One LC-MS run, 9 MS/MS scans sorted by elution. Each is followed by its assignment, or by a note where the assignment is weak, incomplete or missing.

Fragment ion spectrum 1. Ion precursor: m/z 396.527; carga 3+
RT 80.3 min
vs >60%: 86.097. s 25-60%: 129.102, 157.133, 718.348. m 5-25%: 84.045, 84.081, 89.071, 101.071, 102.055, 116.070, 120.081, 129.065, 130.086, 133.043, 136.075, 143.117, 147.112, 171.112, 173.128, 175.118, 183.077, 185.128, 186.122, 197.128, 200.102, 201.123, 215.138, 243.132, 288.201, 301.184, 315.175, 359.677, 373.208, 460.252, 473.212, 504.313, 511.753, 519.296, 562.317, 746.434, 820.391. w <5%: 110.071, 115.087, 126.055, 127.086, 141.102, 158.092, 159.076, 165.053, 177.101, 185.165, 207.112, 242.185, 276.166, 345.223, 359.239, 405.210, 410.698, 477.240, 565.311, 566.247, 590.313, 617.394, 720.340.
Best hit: LGAC[+57.0215]QFHPEK isolated at M+1
Reliability: uncertain, 40%
Lower-ranked matches: something unlisted - uncertain, 60%
Explained peaks: 147.112 = y(1), 373.208 = y(3), 473.212 = y(7)²⁺, 171.112 = b(2), 129.102 = y(1)-H2O, 130.086 = y(1)-NH3, 143.117 = a(2), 84.045 = Imm-E-H2O, 84.081 = Imm-K-NH3, 86.097 = Imm-L/I, 101.071 = Imm-Q, 102.055 = Imm-E, 110.071 = Imm-H, 120.081 = Imm-F, 133.043 = Imm-C(cam)

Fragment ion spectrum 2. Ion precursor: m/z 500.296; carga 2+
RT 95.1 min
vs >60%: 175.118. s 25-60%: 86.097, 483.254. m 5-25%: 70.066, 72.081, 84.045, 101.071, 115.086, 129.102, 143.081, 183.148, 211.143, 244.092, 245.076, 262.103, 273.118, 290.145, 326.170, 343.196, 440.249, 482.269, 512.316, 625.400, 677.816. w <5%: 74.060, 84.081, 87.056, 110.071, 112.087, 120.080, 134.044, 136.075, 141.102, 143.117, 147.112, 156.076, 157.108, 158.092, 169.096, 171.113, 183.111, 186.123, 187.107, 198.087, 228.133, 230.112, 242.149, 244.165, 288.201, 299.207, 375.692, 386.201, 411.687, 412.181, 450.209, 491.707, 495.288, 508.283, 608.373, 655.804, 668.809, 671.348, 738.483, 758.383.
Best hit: [+57.0215]-INKVIIQD
Reliability: uncertain, 50%
Lower-ranked matches: INK[+57.0215]VIIQD - outside chance, 25%; something unlisted - outside chance, 25%
The peaks do not settle the modification site.
Explained peaks, taking the likeliest candidate: 134.044 = y(1), 262.103 = y(2), 171.113 = b(1), 512.316 = b(4), 625.400 = b(5), 738.483 = b(6), 244.092 = y(2)-H2O, 245.076 = y(2)-NH3, 495.288 = b(4)-NH3, 608.373 = b(5)-NH3, 143.117 = a(1), 72.081 = Imm-V, 84.045 = Imm-Q-NH3, 84.081 = Imm-K-NH3, 86.097 = Imm-L/I, 87.056 = Imm-N, 101.071 = Imm-Q

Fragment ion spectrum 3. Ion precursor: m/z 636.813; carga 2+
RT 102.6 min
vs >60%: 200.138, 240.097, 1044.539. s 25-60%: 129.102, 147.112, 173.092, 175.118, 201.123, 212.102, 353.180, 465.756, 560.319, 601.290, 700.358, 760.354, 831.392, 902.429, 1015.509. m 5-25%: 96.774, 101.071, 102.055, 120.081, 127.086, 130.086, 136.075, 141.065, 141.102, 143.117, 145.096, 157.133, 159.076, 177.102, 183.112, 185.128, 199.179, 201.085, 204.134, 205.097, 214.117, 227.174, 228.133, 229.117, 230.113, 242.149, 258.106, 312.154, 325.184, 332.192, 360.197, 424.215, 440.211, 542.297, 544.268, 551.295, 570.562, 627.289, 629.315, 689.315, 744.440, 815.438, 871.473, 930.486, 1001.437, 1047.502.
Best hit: E[+57.0215]ALAAAEAEANR
Reliability: uncertain, 45%
Lower-ranked matches: [+57.0215]-EALAAAEAEANR - outside chance, 10%; something unlisted - uncertain, 45%
The peaks do not settle the modification site.
Explained peaks, taking the likeliest candidate: 175.118 = y(1), 360.197 = y(3), 689.315 = y(6), 760.354 = y(7), 831.392 = y(8), 902.429 = y(9), 1015.509 = y(10), 258.106 = b(2), 240.097 = b(2)-H2O, 353.180 = b(3)-H2O, 424.215 = b(4)-H2O, 159.076 = a(1), 230.113 = a(2), 214.117 = internal AAA, 102.055 = Imm-E

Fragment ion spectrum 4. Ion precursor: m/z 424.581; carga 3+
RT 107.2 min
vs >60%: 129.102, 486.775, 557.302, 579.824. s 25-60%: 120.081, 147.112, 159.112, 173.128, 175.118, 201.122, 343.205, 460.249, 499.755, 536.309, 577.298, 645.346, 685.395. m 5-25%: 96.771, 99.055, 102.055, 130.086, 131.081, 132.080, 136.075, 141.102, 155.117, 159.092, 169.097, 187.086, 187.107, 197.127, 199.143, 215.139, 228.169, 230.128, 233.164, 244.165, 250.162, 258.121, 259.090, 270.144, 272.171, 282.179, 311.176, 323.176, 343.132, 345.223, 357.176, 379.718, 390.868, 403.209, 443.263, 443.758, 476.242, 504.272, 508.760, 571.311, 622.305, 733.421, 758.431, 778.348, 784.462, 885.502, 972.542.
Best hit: LSVSTVKPLGDR
Reliability: secure, 99%
Explained peaks: 175.118 = y(1), 460.249 = y(4), 557.302 = y(5), 685.395 = y(6), 343.205 = y(6)²⁺, 784.462 = y(7), 443.263 = y(8)²⁺, 972.542 = y(9), 486.775 = y(9)²⁺, 536.309 = y(10)²⁺, 579.824 = y(11)²⁺, 201.122 = b(2), 571.311 = y(11)-NH3²⁺, 282.179 = b(3)-H2O, 173.128 = a(2), 159.112 = internal SV-CO, 169.097 = internal SV-H2O, 187.107 = internal SV, 228.169 = internal VK

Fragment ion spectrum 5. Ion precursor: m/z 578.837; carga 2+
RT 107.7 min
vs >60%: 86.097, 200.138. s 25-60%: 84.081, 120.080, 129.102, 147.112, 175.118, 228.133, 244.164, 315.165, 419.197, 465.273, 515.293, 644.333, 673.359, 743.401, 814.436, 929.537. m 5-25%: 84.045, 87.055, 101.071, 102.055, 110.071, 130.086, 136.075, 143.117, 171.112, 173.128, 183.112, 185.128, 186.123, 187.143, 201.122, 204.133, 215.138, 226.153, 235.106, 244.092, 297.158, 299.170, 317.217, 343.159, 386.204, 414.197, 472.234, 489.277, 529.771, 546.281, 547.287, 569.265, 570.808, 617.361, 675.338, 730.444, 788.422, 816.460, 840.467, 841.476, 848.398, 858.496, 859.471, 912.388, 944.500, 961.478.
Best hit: NLAQIK[+57.0215]DLGK
Reliability: uncertain, 60%
Lower-ranked matches: NLAQIKD[+57.0215]LGK - outside chance, 10%; something unlisted - outside chance, 30%
The peaks do not settle the modification site.
Explained peaks, taking the likeliest candidate: 147.112 = y(1), 204.133 = y(2), 317.217 = y(3), 617.361 = y(5), 730.444 = y(6), 858.496 = y(7), 929.537 = y(8), 465.273 = y(8)²⁺, 228.133 = b(2), 299.170 = b(3), 129.102 = y(1)-H2O, 130.086 = y(1)-NH3, 186.123 = y(2)-H2O, 841.476 = y(7)-NH3, 87.055 = a(1), 200.138 = a(2), 84.045 = Imm-Q-NH3, 84.081 = Imm-K-NH3, 86.097 = Imm-L/I, 101.071 = Imm-Q

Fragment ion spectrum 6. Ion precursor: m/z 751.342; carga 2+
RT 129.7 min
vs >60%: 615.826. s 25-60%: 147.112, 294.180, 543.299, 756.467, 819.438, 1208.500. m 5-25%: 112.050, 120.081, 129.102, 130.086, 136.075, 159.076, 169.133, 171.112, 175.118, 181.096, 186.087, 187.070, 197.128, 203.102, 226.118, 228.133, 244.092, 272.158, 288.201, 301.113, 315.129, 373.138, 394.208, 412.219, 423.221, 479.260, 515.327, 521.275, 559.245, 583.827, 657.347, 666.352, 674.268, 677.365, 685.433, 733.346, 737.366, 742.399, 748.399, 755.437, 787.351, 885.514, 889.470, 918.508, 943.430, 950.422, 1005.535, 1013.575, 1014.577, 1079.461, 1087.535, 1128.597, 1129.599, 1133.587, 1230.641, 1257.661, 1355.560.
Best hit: TREGN[+0.9840]DLYEEFK
Reliability: secure, 98%
Explained peaks: 147.112 = y(1), 294.180 = y(2), 423.221 = y(3), 943.430 = y(7), 559.245 = b(5), 674.268 = b(6), 787.351 = b(7), 950.422 = b(8), 1079.461 = b(9), 1208.500 = b(10), 1355.560 = b(11), 129.102 = y(1)-H2O, 130.086 = y(1)-NH3, 120.081 = Imm-F, 136.075 = Imm-Y

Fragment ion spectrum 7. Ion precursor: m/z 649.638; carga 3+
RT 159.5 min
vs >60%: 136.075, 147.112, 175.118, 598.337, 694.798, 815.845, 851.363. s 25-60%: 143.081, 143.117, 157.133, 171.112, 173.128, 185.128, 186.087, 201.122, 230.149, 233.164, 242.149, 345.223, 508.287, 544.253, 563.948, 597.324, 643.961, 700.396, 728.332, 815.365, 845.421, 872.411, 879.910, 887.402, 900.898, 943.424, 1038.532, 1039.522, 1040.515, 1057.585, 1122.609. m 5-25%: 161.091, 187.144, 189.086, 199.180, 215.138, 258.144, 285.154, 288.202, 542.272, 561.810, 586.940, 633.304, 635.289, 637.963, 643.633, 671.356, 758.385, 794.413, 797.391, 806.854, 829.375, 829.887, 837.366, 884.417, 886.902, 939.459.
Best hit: none found

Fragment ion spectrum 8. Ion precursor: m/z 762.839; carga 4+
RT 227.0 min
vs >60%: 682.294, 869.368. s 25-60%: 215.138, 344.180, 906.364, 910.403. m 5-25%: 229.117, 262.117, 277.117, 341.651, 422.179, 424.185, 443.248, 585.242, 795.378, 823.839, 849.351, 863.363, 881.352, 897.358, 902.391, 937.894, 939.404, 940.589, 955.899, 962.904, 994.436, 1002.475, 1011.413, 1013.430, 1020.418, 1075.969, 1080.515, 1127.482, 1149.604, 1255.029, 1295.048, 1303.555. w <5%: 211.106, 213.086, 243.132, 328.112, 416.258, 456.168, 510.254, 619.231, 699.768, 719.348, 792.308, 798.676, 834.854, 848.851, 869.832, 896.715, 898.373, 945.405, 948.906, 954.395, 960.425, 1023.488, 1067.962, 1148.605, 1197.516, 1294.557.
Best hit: TIEVPDDQYILDAAEEQGIDLPYSC[+57.0215]R and a calcium ion in place of two protons (+37.947 Da), position not fixed by the fragments
Reliability: probable, 90%
Explained peaks: 422.179 = y(3), 585.242 = y(4), 682.294 = y(5), 341.651 = y(5)²⁺, 795.378 = y(6), 910.403 = y(7), 1023.488 = y(8), 1080.515 = y(9), 881.352 = y(15)²⁺, 937.894 = y(16)²⁺, 994.436 = y(17)²⁺, 1075.969 = y(18)²⁺, 1197.516 = y(20)²⁺, 1255.029 = y(21)²⁺, 1303.555 = y(22)²⁺, 215.138 = b(2), 344.180 = b(3), 443.248 = b(4), 211.106 = internal EV-H2O, 213.086 = internal PD, 229.117 = internal EV, 243.132 = internal IE, 328.112 = internal PDD, 456.168 = internal PDDQ, 619.231 = internal PDDQY

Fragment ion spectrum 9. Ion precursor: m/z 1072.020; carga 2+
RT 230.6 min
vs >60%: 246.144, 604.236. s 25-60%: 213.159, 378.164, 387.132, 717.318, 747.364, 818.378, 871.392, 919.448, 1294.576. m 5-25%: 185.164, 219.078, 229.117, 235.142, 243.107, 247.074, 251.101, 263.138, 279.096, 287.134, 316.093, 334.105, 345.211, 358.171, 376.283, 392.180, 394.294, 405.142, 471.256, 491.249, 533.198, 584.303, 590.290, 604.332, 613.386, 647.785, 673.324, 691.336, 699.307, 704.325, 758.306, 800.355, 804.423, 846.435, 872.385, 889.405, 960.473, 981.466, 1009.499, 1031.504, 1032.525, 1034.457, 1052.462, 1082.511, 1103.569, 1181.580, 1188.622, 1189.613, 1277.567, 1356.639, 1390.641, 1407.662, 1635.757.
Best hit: DMSAQALTAYNQLLDYVIN
Reliability: secure, 99%
Explained peaks: 246.144 = y(2), 345.211 = y(3), 247.074 = b(2), 334.105 = b(3), 405.142 = b(4), 533.198 = b(5), 604.236 = b(6), 717.318 = b(7), 889.405 = b(9), 1052.462 = b(10), 1294.576 = b(12), 1407.662 = b(13), 1635.757 = b(15), 229.117 = y(2)-NH3, 491.249 = y(4)-NH3, 316.093 = b(3)-H2O, 387.132 = b(4)-H2O, 699.307 = b(7)-H2O, 800.355 = b(8)-H2O, 871.392 = b(9)-H2O, 872.385 = b(9)-NH3, 1034.457 = b(10)-H2O, 219.078 = a(2), 185.164 = internal VI-CO, 213.159 = internal VI, 235.142 = internal YV-CO, 243.107 = internal NQ, 251.101 = internal DY-CO, 263.138 = internal YV, 279.096 = internal DY, 287.134 = internal SAQ, 358.171 = internal SAQA, 378.164 = internal DYV, 392.180 = internal LDY

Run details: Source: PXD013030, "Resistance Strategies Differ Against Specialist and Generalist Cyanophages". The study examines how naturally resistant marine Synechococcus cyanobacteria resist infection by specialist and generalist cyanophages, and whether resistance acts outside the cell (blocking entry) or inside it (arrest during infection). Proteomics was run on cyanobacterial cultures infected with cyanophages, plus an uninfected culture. The sample: organism: Synechococcus; treatment: cyanophage infection. Digestion was done with trypsin. Instrument and fragmentation method: Q Exactive, HCD.